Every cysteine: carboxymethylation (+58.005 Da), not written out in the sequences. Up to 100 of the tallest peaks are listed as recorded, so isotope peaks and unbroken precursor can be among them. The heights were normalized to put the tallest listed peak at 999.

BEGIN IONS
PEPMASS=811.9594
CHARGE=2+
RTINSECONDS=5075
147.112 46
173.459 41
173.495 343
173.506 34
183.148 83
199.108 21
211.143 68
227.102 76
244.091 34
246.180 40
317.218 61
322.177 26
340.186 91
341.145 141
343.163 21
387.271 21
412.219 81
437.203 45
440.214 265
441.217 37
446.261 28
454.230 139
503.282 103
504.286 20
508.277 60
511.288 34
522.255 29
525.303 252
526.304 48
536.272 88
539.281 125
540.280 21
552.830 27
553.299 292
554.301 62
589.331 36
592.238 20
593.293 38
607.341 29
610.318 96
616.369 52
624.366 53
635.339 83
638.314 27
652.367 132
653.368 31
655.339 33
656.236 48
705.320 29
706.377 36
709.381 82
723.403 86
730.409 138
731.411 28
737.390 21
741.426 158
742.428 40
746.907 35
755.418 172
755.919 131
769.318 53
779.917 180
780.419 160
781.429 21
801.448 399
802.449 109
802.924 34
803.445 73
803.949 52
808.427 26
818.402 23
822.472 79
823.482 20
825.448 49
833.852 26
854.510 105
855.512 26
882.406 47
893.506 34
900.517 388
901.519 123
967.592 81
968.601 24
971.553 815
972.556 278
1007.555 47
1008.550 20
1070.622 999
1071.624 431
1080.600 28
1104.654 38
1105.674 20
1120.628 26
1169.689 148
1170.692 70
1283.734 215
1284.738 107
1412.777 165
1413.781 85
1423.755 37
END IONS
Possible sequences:
1. LPENVVAVANLGEAVK (0.99)
Elemental formula: C72H123N19O23
Monoisotopic mass: 1621.9039 Da
Error: +0.2 ppm
Matched intensity: 77%
Bond coverage: 15 of 15
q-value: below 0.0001
Neutral mass: 1621.904 Da
Order not shown by the fragments: none
Labelled peaks: 147.112 -> y1; 246.180 -> y2; 317.218 -> y3; 446.261 -> y4; 503.282 -> y5; 616.369 -> y6; 730.409 -> y7; 801.448 -> y8; 900.517 -> y9; 971.553 -> y10; 1070.622 -> y11; 1169.689 -> y12; 1283.734 -> y13; 1412.777 -> y14; 755.418 -> y15++; 211.143 -> b2; 340.186 -> b3; 454.230 -> b4; 553.299 -> b5; 652.367 -> b6; 723.403 -> b7; 822.472 -> b8; 893.506 -> b9; 1007.555 -> b10; 1120.628 -> b11; 746.907 -> y15-NH3++; 322.177 -> b3-H2O; 437.203 -> b4-NH3; 536.272 -> b5-NH3; 635.339 -> b6-NH3; 706.377 -> b7-NH3; 183.148 -> a2; 525.303 -> a5; 199.108 -> int. PE-CO; 227.102 -> int. PE; 244.091 -> int. EN; 341.145 -> int. PEN; 343.163 -> int. ENV; 440.214 -> int. PENV; 539.281 -> int. PENVV; 610.318 -> int. PENVVA; 441.217 -> int. PENV 13C; 504.286 -> y5 13C; 526.304 -> a5 13C; 540.280 -> int. PENVV 13C; 554.301 -> b5 13C; 653.368 -> b6 13C; 731.411 -> y7 13C; 755.919 -> y15++ 13C; 802.449 -> y8 13C; 803.445 -> y8 13C2; 823.482 -> b8 13C; 901.519 -> y9 13C; 972.556 -> y10 13C; 1008.550 -> b10 13C; 1071.624 -> y11 13C; 1170.692 -> y12 13C; 1284.738 -> y13 13C; 1413.781 -> y14 13C

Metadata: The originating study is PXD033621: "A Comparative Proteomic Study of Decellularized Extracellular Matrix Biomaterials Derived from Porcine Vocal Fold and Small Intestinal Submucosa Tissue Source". Organism of origin: Sus scrofa. Conditions of this sample: material: vocal fold; treatment: decellularized. Enzyme used for proteolysis: trypsin. The peptides were measured on Orbitrap Fusion.